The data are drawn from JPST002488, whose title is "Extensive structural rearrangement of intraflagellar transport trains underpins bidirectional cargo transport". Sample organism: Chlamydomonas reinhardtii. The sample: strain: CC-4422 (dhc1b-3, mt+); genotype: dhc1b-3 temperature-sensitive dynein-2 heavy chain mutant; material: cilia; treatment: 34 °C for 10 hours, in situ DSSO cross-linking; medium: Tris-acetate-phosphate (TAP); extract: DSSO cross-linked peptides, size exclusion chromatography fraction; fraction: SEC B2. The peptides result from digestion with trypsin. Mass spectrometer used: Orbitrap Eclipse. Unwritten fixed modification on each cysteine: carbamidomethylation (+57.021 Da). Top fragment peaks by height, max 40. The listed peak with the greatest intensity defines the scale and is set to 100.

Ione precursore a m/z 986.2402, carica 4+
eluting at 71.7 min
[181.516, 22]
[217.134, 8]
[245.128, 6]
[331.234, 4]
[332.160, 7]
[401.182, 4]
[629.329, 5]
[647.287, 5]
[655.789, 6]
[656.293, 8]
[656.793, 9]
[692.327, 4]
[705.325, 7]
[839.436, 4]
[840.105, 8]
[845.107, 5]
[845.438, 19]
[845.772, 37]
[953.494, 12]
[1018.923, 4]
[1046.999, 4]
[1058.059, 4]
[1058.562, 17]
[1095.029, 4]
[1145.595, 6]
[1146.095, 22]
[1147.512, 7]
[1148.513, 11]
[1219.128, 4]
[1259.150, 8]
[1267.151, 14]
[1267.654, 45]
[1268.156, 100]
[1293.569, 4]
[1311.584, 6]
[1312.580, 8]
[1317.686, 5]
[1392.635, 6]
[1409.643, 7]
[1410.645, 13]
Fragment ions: 331.234 y3 +IAK | 1058.059 y18^2+ | 1267.151 y22^2+ | 845.107 y22^3+ | 1147.512 b11 | 1409.643 b13 +YV
Proposed peptide: ALGMESCVGIEYVPFSSPLPLENKVEQYMNDIIAK (prob. 60%); alternatively something unlisted (prob. 40%)